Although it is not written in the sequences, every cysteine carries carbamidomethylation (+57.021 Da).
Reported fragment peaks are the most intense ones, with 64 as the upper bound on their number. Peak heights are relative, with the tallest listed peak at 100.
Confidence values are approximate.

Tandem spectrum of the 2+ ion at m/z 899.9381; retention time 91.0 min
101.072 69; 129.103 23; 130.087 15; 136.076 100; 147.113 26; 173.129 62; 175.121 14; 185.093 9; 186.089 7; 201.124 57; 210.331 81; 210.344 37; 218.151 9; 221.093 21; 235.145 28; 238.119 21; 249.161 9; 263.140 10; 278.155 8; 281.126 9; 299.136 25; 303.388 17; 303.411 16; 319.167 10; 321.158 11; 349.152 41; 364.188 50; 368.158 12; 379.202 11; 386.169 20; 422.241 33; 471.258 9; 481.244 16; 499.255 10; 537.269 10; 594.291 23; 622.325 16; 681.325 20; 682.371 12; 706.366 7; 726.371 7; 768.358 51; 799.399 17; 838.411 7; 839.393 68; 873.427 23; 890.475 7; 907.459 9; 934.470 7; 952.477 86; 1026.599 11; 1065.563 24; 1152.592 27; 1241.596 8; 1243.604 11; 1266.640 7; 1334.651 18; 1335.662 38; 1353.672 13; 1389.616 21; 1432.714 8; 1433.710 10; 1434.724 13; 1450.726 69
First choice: YGQPSNSILASSGN[Deamidated]GFAK (0.99)
Elemental formula: C78H119N21O28
Monoisotopic mass: 1797.8533 Da
Mass error: +4.6 ppm
Share of listed intensity explained: 62%
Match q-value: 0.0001
Organism: Drosophila melanogaster
Neutral mass: 1797.862 Da
Residues whose order the peaks leave open: Y1-G2, G15-F16
Annotation: 101.072 = immonium Q, 129.103 = y(1)-H2O, 130.087 = y(1)-NH3, 136.076 = immonium Y, 147.113 = y(1), 185.093 = PS internal, 186.089 = GQ internal, 201.124 = y(2)-NH3, 218.151 = y(2), 221.093 = b(2), 281.126 = PSN-H2O internal, 299.136 = PSN internal, 321.158 = a(3), 349.152 = b(3), 386.169 = PSNS internal, 422.241 = y(4), 499.255 = PSNSI internal, 537.269 = y(5), 594.291 = y(6), 681.325 = y(7), 768.358 = y(8), 839.393 = y(9), 934.470 = y(10)-H2O, 952.477 = y(10), 1065.563 = y(11), 1152.592 = y(12), 1266.640 = y(13), 1335.662 = y(14)-H2O, 1353.672 = y(14), 1432.714 = y(15)-H2O, 1433.710 = y(15)-H2O 13C, 1434.724 = y(15)-H2O 13C2, 1450.726 = y(15)

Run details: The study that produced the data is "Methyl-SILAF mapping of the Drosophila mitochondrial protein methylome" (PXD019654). Sample organism: Drosophila melanogaster. The protease here was trypsin. Fragmentation by HCD.